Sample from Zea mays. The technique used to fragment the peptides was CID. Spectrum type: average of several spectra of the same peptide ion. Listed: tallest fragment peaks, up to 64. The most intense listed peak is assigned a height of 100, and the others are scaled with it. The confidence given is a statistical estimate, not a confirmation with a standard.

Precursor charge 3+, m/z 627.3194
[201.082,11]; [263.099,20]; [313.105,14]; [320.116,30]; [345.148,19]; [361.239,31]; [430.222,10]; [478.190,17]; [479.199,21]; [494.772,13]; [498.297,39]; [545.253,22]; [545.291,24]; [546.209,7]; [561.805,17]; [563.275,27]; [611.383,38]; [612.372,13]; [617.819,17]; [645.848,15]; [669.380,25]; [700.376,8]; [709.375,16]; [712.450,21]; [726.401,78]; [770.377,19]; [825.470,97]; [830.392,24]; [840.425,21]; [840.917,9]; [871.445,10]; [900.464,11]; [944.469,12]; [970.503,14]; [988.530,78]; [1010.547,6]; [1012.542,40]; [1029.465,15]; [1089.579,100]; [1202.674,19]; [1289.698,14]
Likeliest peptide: AEFDGASITYVDIHTIK 99%
Mods: none
Molecular formula: C85H130N20O28
Theoretical neutral mass: 1878.9363 Da
Share of listed intensity explained: 65%
Backbone bonds with an ion: 11 of 16
Annotated peaks: 201.082 -> b2 | 263.099 -> internal FD | 320.116 -> internal FDG | 361.239 -> y3 | 479.199 -> internal TYVD | 494.772 -> y8^2+ | 498.297 -> y4 | 545.291 -> y9^2+ | 611.383 -> y5 | 700.376 -> y13-H2O^2+ | 709.375 -> y13^2+ | 726.401 -> y6 | 825.470 -> y7 | 840.425 -> y15^2+ | 840.917 -> y15^2+ isotope | 970.503 -> y8-H2O | 988.530 -> y8 | 1089.579 -> y9 | 1202.674 -> y10 | 1289.698 -> y11